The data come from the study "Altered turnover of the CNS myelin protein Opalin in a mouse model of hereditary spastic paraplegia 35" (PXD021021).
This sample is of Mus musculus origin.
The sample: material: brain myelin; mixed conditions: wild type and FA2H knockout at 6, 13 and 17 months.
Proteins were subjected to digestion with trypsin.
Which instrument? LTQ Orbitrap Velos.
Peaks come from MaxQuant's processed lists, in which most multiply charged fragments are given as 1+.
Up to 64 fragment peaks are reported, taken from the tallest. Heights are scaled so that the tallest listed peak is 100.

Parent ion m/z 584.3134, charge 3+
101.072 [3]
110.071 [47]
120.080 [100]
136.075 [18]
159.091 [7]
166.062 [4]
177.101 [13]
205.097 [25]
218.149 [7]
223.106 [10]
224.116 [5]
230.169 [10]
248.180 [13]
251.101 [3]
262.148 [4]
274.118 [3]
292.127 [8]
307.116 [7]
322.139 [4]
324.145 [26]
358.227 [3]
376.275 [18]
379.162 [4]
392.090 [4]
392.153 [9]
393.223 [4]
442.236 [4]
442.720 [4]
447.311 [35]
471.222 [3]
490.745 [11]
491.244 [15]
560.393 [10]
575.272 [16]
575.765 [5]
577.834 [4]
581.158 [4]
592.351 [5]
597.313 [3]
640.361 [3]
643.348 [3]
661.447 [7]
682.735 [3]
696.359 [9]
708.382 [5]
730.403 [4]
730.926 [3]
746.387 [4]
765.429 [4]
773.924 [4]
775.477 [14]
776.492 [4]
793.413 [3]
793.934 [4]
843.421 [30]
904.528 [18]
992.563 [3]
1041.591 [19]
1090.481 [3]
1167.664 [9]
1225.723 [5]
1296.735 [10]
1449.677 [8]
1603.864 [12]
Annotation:
immonium H: 110.071
immonium F: 120.080
immonium Y: 136.075
a2+: 177.101
b2+: 205.097
int(SY-CO): 223.106
whole tag: 230.169
int(SY): 251.101
b3-H2O+: 274.118
b3+: 292.127
int(SYA): 322.139
y1+: 376.275
int(GSYA): 379.162
int(AALH): 393.223
y2+: 447.311
y3+: 560.393
y8++: 577.834
y10-NH3++: 640.361
y4+: 661.447
y11++: 730.403
y12++: 773.924
y5+: 775.477
y13-NH3++: 793.934
y6+: 904.528
y7+: 1041.591
b10+: 1090.481
y9+: 1225.723
y10+: 1296.735
y13+: 1603.864
Proposed sequence: FGSYAALHENTLAK[TMT6plex], probability 99%
Formula: C77[13C]4H124N19[15N]O23; Calculated mass: 1749.9253 Da; Error: -3.9 ppm; Share of listed intensity explained: 63%; Bond coverage: 13 of 13; Protein match: Phospholipase D1 (Pld1, Q9Z280); Order not fixed by the main ion series: none